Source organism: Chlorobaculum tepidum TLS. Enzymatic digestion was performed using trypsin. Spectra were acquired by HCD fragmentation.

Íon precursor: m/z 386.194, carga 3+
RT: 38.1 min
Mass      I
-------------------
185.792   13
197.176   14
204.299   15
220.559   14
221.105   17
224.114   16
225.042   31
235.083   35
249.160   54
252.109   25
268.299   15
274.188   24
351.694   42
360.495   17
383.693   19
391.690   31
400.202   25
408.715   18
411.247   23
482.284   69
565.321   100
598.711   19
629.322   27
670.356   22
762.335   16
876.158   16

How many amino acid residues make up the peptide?
Peptide length = 9 residues.

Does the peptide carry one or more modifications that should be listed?
Yes, this peptide carries oxidation on M5.

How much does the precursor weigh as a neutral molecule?
Using (m/z − 1.00728) × 3, the mass is 1155.560 Da.

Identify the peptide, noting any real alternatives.
YINHM(ox)AHVR
Certainty: confident

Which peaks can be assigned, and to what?
m/z 274.19: y2
m/z 411.25: y3
m/z 482.28: y4
m/z 629.32: y5
m/z 383.69: y6²⁺
m/z 565.32: y5-CH4SO
m/z 351.69: y6-CH4SO²⁺
m/z 249.16: a2